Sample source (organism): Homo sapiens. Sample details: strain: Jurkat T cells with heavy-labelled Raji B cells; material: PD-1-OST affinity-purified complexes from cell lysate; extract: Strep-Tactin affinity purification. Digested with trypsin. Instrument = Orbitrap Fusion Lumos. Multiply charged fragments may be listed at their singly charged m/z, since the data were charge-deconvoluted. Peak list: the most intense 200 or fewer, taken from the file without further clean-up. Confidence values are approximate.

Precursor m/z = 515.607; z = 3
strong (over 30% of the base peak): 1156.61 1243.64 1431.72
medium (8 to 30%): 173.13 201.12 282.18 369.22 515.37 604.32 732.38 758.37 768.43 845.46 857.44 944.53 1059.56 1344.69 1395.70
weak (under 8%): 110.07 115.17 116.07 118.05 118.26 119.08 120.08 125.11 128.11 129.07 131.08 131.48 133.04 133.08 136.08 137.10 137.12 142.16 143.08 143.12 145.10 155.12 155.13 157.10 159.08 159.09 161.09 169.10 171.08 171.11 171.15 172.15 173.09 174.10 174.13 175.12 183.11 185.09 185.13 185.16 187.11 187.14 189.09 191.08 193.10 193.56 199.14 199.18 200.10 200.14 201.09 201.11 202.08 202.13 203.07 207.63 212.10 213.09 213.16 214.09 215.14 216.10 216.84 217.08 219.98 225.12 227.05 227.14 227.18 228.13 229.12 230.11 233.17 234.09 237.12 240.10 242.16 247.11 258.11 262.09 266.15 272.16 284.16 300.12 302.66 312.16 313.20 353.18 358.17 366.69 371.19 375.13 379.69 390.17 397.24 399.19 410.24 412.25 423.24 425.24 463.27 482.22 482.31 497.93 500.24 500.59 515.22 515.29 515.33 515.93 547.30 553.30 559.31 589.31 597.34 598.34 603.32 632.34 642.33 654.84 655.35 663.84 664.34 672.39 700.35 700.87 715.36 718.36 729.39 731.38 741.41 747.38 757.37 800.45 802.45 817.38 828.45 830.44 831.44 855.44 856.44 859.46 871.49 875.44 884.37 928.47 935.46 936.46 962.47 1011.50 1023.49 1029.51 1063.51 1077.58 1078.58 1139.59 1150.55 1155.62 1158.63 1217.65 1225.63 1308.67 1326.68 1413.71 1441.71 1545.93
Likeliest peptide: LSTSPDVIQGHQPR(+10.01) [near certain]
Matched intensity: 60% | Backbone bonds with an ion: 13 of 13 | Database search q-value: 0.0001 | Protein: Ubiquitin-conjugating enzyme E2 J1 (UBE2J1, Q9Y385) | Neutral mass: 1543.799 Da
Ion assignments: 110.07 -> imm. H, 157.10 -> internal SP-CO, 161.09 -> internal ST-CO, 171.08 -> internal ST-H2O, 173.13 -> a2+, 174.13 -> a2+ 13C, 183.11 -> b2-H2O+, 185.09 -> internal SP, 185.13 -> y1+, 185.16 -> internal VI-CO, 189.09 -> internal ST, 201.12 -> b2+, 202.13 -> b2+ 13C, 213.09 -> internal PD, 213.16 -> internal VI, 214.09 -> internal PD 13C, 282.18 -> y2+, 284.16 -> b3-H2O+, 300.12 -> internal SPD, 302.66 -> y5++, 312.16 -> internal PDV, 366.69 -> y6++, 371.19 -> b4-H2O+, 399.19 -> internal SPDV, 410.24 -> y3+, 423.24 -> y7++, 425.24 -> internal PDVI, 547.30 -> y4+, 553.30 -> internal PDVIQ, 604.32 -> y5+, 663.84 -> y12-H2O++, 664.34 -> y12-NH3++, 700.35 -> b7+, 715.36 -> y6-NH3+, 732.38 -> y6+, 845.46 -> y7+, 944.53 -> y8+, 1059.56 -> y9+, 1139.59 -> y10-NH3+, 1156.61 -> y10+, 1225.63 -> y11-H2O+, 1243.64 -> y11+, 1326.68 -> y12-H2O+, 1344.69 -> y12+, 1413.71 -> y13-H2O+, 1431.72 -> y13+